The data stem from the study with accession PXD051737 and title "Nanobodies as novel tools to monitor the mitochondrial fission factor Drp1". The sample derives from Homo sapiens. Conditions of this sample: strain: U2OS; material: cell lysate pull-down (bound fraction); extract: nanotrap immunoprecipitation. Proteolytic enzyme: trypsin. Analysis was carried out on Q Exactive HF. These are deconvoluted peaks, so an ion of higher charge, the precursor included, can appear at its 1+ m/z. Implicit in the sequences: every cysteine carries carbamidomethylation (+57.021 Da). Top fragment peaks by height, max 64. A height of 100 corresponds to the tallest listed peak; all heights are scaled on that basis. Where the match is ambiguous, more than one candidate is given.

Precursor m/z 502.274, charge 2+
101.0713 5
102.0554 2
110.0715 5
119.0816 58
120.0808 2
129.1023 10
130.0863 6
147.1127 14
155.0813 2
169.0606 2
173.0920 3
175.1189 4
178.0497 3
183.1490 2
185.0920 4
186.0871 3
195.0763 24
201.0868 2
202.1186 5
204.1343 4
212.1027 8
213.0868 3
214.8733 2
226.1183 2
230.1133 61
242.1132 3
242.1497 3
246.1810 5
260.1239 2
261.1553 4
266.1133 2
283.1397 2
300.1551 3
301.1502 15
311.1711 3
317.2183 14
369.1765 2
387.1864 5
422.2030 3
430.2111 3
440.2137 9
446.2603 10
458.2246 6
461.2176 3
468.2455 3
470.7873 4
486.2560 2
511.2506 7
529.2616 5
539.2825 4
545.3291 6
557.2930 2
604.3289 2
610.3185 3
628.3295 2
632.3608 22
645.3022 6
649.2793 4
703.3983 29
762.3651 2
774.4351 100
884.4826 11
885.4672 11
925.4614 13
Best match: TQAASVEAVK - 99%
Theoretical neutral mass: 1002.5346 Da
Share of listed intensity explained: 62%
Bond coverage: 8 of 9
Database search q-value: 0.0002
Organism: Homo sapiens
Ion assignments: 774.4351 is y8, 230.1133 is b2, 703.3983 is y7, 632.3608 is y6, 301.1502 is b3, 317.2183 is y3, 147.1127 is y1, 884.4826 is y9-H2O, 885.4672 is y9-NH3, 129.1023 is y1-H2O, 446.2603 is y4, 212.1027 is b2-H2O, 130.0863 is y1-NH3, 545.3291 is y5, 202.1186 is a2, 387.1864 is internal ASVE, 246.1810 is y2, 101.0713 is immonium Q, 300.1551 is internal VEA, 173.0920 is internal EA-CO, 213.0868 is b2-NH3, 102.0554 is immonium E, 283.1397 is b3-H2O, 201.0868 is internal EA